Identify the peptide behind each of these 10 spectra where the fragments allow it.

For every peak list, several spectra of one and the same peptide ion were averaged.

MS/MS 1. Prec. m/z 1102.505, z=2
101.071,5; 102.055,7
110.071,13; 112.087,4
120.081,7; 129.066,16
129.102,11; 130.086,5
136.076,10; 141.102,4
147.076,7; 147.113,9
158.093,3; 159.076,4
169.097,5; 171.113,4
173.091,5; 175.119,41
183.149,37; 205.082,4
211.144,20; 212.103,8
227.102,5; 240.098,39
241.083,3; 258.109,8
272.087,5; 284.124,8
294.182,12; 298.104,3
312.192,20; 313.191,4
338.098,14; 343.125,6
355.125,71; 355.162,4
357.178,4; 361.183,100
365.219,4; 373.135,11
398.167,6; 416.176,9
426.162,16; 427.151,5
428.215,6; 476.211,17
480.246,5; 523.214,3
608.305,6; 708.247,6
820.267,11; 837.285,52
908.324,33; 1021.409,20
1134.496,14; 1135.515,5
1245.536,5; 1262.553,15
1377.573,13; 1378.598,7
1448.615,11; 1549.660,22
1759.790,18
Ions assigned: 175.119 is y1 +R; 361.183 is y3 +GE; 476.211 is y4 +D; 258.109 is b2 +EQ; 373.135 is b3 +D; 158.093 is y1-NH3; 240.098 is b2-H2O; 241.083 is b2-NH3; 355.125 is b3-H2O; 426.162 is b4-H2O; 523.214 is b5-H2O; 102.055 is a1; 141.102 is int. AP-CO; 169.097 is int. AP; 173.091 is int. TA; 183.149 is int. PI-CO; 211.144 is int. PI; 284.124 is int. DAP; 294.182 is int. PIT-H2O; 312.192 is int. PIT; 357.178 is int. DQL; 416.176 is int. TADQ; 428.215 is int. ADQL; 101.071 is imm. Q; 112.087 is imm. R-NH3; 313.191 is int. PIT M+1
Suggested sequence: EQDAPITADQLLAPC(hex)DGER, 90%
Bond coverage: 5 of 18
From protein: Malate synthase A (aceB, P08997)

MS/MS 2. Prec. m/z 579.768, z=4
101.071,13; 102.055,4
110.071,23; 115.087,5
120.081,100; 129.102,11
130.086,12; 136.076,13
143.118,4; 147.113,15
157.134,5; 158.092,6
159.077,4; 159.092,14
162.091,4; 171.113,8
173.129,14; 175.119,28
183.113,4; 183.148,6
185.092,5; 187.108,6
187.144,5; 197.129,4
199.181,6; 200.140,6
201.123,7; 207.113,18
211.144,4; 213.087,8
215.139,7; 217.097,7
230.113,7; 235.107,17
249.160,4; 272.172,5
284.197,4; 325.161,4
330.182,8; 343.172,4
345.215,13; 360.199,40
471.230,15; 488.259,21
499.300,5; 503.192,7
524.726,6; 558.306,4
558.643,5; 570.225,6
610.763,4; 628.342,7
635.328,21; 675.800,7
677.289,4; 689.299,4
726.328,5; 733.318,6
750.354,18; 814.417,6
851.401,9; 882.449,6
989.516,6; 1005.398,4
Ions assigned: 175.119 is y1 +R; 360.199 is y3 +GQ; 488.259 is y4 +Q; 635.328 is y5 +F; 750.354 is y6 +D; 851.401 is y7 +T; 235.107 is b2 +FS; 158.092 is y1-NH3; 343.172 is y3-NH3; 471.230 is y4-NH3; 217.097 is b2-H2O; 330.182 is b3-H2O; 207.113 is a2; 173.129 is int. SL-CO; 183.113 is int. SL-H2O; 183.148 is int. LP-CO; 185.092 is int. PD-CO; 187.144 is int. LT-CO; 197.129 is int. LT-H2O; 201.123 is int. SL; 211.144 is int. LP; 213.087 is int. PD; 215.139 is int. LT; 101.071 is imm. Q; 120.081 is imm. F
Suggested sequence: FSLPDQDGEQVNLTDFQGQR and a sodium ion in place of a proton (+21.982 Da), position not fixed by the fragments, 90%
From protein: Peroxiredoxin Bcp (bcp, P0AE52)

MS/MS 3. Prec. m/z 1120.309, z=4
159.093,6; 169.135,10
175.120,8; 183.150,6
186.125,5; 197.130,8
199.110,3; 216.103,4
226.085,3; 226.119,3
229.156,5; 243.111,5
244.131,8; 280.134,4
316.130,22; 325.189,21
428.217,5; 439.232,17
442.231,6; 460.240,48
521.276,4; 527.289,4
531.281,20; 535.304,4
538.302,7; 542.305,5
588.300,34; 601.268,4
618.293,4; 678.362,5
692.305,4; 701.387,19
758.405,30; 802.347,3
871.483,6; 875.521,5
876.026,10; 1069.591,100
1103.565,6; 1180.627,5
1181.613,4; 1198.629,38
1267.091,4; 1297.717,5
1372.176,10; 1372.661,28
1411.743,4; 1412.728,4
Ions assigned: 460.240 is y4; 531.281 is y5 +A; 588.300 is y6 +G; 701.387 is y7 +I; 758.405 is y8 +G; 871.483 is y9 +L; 1069.591 is y11 +PT; 535.304 is y11++; 1198.629 is y12 +E; 1297.717 is y13 +V; 1411.743 is y14 +N; 316.130 is b2 +WE; 692.305 is b5 +YNV; 1267.091 is b21++; 1372.176 is b23++ +PI; 1372.661 is b37+++; 244.131 is y2-H2O; 442.231 is y4-H2O; 1180.627 is y12-H2O; 1181.613 is y12-NH3; 802.347 is b6-H2O; 169.135 is int. PV-CO; 186.125 is int. GK; 197.130 is int. PV; 199.110 is int. PT; 226.119 is int. GAP; 243.111 is int. QN; 325.189 is int. PVQ; 439.232 is int. PVQN; 538.302 is int. PVQNV; 159.093 is imm. W; 1412.728 is y14 M+1
Suggested sequence: WEYNVQEGKEDDVGNIVHKYEPIPVQNVEPTLGIGAPTDK, 90%
Bond coverage: 15 of 39
From protein: tRNA hydroxylation protein P (trhP, P76403)

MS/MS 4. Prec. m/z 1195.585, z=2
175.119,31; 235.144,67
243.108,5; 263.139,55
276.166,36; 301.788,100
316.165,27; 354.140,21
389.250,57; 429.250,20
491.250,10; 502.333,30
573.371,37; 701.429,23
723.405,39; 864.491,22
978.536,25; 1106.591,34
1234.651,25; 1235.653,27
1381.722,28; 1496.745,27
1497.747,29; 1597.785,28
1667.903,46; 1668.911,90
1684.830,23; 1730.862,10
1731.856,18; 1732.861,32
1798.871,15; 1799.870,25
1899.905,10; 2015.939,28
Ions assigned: 175.119 is y1 +R; 276.166 is y2 +T; 389.250 is y3 +L; 502.333 is y4 +L; 573.371 is y5 +A; 701.429 is y6 +Q; 864.491 is y7 +Y; 978.536 is y8 +N; 1106.591 is y9 +Q; 1234.651 is y10 +Q; 1381.722 is y11 +F; 1496.745 is y12 +D; 1597.785 is y13 +T; 1684.830 is y14 +S; 1798.871 is y15 +N; 1899.905 is y16 +T; 263.139 is b2 +YV; 491.250 is b4 +LD; 235.144 is a2; 243.108 is int. QN; 1235.653 is y10 M+1; 1497.747 is y12 M+1; 1799.870 is y15 M+1
Suggested sequence: YVLDTNSTDFQQNYQALLTR, 99%
Bond coverage: 17 of 19
From protein: Uncharacterized protein YagK (yagK, P77657)

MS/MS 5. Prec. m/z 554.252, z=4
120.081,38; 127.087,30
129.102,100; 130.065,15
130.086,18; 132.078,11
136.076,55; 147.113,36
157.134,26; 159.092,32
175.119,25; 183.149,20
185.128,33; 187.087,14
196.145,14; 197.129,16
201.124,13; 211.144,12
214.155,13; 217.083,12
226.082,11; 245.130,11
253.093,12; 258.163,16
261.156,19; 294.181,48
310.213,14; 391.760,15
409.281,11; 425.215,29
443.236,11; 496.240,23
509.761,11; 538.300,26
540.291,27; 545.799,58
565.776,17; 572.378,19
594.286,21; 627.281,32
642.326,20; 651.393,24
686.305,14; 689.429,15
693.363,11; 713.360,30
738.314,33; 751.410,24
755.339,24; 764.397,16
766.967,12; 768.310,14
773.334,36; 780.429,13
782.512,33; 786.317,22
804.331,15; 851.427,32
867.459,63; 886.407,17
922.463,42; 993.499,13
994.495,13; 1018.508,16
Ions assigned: 147.113 is y1 +K; 642.326 is y6; 713.360 is y7 +A; 1018.508 is y10 +PAH; 509.761 is y10++; 129.102 is y1-H2O; 130.086 is y1-NH3; 258.163 is a2; 120.081 is imm. F; 136.076 is imm. Y; 159.092 is imm. W
Suggested sequence: VWTN(deam)C(cam)YHAYPAHAAFGGYK, 60%; anything else, 40%

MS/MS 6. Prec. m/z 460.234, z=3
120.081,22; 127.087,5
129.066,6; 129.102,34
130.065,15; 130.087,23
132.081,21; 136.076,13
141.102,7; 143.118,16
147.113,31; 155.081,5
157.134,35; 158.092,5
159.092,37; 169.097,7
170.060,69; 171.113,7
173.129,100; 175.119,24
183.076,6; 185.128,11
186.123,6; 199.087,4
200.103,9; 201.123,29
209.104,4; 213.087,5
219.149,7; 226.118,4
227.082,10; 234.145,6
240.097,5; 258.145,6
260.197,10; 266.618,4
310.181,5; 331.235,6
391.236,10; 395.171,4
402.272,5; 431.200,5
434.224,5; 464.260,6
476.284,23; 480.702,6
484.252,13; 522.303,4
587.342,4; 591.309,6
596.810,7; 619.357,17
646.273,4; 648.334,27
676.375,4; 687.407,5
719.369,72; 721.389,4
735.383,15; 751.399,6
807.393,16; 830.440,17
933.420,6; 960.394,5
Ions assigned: 147.113 is y1 +K; 260.197 is y2 +L; 331.235 is y3 +A; 402.272 is y4 +A; 830.440 is y9; 484.252 is y10++ +H; 596.810 is y13++ +GPA; 129.102 is y1-H2O; 130.087 is y1-NH3; 960.394 is b10-NH3; 480.702 is b10-NH3++; 159.092 is imm. W
Suggested sequence: WGPAHGGANEAALK, 99%
Bond coverage: 7 of 13
From protein: Citrate synthase (gltA, P0ABH7)

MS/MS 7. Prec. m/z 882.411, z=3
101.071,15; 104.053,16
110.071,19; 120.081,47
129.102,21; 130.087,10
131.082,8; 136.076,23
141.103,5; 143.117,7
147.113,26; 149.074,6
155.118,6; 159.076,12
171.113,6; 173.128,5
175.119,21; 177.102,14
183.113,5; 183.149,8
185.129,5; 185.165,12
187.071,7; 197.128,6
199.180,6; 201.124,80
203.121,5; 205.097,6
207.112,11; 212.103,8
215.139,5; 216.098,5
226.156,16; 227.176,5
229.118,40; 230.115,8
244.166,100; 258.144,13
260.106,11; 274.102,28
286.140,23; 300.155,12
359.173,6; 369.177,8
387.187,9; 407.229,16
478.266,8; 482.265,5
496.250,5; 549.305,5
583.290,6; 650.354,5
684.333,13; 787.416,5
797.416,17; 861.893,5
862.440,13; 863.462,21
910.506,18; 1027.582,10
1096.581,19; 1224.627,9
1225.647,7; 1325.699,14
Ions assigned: 147.113 is y1 +K; 244.166 is y2 +P; 407.229 is y3 +Y; 478.266 is y4 +A; 549.305 is y5 +A; 650.354 is y6 +T; 787.416 is y7 +H; 229.118 is b2 +DL; 300.155 is b3 +A; 129.102 is y1-H2O; 130.087 is y1-NH3; 226.156 is y2-H2O; 201.124 is a2; 131.082 is int. SA-CO; 143.117 is int. LG-CO; 159.076 is int. SA; 171.113 is int. LG; 177.102 is int. GF-CO; 185.129 is int. LA; 187.071 is int. AD; 205.097 is int. GF; 216.098 is int. QS; 260.106 is int. MQ; 274.102 is int. SAD; 359.173 is int. VMQ; 387.187 is int. SADL; 101.071 is imm. Q; 104.053 is imm. M; 110.071 is imm. H; 120.081 is imm. F; 136.076 is imm. Y
Suggested sequence: DLACLGFSADLVMQSFC(cam)HTAAYPK, 90%
Bond coverage: 9 of 23
From protein: Aconitate hydratase B (acnB, P36683)

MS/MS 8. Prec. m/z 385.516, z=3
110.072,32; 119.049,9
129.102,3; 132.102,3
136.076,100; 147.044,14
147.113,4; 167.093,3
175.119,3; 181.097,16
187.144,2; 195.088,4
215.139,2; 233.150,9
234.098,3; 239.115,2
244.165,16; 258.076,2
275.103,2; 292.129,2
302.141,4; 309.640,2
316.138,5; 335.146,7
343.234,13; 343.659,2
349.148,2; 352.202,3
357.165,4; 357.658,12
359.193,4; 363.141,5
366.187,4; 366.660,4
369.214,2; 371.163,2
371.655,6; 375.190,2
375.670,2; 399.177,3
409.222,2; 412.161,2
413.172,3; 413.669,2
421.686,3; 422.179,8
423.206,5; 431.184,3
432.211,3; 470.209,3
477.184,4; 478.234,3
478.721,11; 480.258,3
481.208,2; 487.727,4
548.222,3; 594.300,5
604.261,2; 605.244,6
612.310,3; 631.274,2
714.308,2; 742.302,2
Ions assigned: 132.102 is y1 +L; 233.150 is y2 +T; 612.310 is y6; 375.190 is y7++ +H; 432.211 is y9++ +GG; 292.129 is b2 +YQ; 349.148 is b3 +G; 215.139 is y2-H2O; 352.202 is y3-H2O; 409.222 is y4-H2O; 480.258 is y5-H2O; 594.300 is y6-H2O; 366.187 is y7-H2O++; 423.206 is y9-H2O++; 487.727 is y10-NH3++; 275.103 is b2-NH3; 167.093 is int. GH-CO; 195.088 is int. GH; 239.115 is int. HT; 110.072 is imm. H; 136.076 is imm. Y
Suggested sequence: YQGGHNAGHTL, 99%
Bond coverage: 6 of 10
From protein: Adenylosuccinate synthetase (purA, P0A7D4)

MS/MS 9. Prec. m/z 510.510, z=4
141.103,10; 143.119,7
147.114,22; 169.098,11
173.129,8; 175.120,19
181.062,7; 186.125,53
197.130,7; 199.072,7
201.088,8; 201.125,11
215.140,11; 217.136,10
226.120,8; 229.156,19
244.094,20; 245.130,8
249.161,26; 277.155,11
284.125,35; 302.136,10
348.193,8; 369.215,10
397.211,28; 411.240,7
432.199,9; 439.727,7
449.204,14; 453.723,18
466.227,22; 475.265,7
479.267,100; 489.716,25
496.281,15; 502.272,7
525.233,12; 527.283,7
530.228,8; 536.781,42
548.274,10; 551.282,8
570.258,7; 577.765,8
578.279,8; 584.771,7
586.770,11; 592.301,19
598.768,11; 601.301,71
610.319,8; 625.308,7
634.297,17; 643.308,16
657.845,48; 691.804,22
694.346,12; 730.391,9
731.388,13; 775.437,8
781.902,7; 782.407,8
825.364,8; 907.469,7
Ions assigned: 175.120 is y1 +R; 502.272 is y4 +NNV; 730.391 is y6 +EV; 479.267 is y8++ +AR; 536.781 is y9++ +D; 601.301 is y10++ +E; 657.845 is y11++ +L; 781.902 is y13++ +TF; 277.155 is b2 +YI; 348.193 is b3 +A; 578.279 is b5 +ET; 592.301 is y10-H2O++; 249.161 is a2; 284.125 is int. AET-H2O; 302.136 is int. AET; 449.204 is int. AETF; 782.407 is y13++ M+1
Suggested sequence: YIAETFLEDAREVNNVR, 99%
Bond coverage: 11 of 16
From protein: Purine nucleoside phosphorylase DeoD-type (deoD, P0ABP8)

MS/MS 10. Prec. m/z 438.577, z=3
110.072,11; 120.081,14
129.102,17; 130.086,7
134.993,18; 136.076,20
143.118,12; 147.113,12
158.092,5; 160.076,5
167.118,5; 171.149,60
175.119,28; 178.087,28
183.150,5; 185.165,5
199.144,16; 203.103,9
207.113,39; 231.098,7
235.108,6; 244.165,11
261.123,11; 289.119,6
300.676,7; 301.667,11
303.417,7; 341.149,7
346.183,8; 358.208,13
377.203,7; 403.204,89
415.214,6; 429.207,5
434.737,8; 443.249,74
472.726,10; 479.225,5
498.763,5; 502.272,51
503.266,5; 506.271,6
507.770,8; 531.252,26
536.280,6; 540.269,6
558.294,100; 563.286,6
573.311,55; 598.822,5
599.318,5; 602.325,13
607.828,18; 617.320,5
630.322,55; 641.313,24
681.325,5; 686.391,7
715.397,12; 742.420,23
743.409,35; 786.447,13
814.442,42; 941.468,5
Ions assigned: 175.119 is y1 +R; 443.249 is y8++; 507.770 is y9++ +E; 558.294 is y10++ +T; 607.828 is y11++ +V; 199.144 is b2 +VV; 158.092 is y1-NH3; 434.737 is y8-NH3++; 498.763 is y9-H2O++; 598.822 is y11-H2O++; 599.318 is y11-NH3++; 171.149 is a2
Suggested sequence: VVTEPLAGTRDR, 90%
Bond coverage: 5 of 11

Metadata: Source organism: Escherichia coli. The method of fragmentation was HCD.